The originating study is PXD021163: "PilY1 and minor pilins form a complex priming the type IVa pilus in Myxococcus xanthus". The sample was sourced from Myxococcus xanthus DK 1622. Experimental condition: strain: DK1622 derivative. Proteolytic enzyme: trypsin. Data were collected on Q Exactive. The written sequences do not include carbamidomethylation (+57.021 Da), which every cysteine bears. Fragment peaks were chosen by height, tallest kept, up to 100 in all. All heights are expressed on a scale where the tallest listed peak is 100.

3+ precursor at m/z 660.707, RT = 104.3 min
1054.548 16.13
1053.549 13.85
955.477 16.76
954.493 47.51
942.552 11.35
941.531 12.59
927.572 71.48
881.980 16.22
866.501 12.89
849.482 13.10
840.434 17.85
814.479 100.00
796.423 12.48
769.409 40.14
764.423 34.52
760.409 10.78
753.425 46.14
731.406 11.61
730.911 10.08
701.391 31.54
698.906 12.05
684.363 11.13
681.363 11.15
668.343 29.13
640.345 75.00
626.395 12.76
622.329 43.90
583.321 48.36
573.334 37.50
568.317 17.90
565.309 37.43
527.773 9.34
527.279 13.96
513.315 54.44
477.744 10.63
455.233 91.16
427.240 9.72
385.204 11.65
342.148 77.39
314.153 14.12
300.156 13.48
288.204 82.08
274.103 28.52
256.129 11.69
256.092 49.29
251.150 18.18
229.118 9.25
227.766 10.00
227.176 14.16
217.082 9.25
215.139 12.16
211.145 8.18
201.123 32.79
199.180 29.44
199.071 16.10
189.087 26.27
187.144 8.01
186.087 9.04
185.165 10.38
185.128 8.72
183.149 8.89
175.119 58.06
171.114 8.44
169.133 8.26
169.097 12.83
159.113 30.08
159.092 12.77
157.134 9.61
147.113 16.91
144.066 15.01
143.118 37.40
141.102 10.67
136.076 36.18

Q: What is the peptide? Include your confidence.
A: HLSAGVGFANVIIQGLDLR [very strong, 99%]

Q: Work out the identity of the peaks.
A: 814.479: y(7); 288.204: y(2); 927.572: y(8); 175.119: y(1); 954.493: b(10); 622.329: b(7); 769.409: b(8); 573.334: y(5); 565.309: b(6); 701.391: y(6); 251.150: b(2); 840.434: b(9); 1054.548: b(11) isotope; 527.279: b(11)^2+; 1053.549: b(11); 385.204: b(8)^2+; 684.363: y(6)-NH3; 477.744: b(10)^2+

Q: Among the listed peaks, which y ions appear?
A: y1, y2, y5, y6, y7 and y8.

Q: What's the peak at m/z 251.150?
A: What appears at m/z 251.150 is b(2), namely the first 2 residues (HL), charge 1+.

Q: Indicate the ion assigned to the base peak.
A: You are looking at y(7) at m/z 814.479, which corresponds to the last 7 residues (IQGLDLR), charge 1+.

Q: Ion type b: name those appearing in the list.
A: b2, b6, b7, b8, b9, b10 and b11.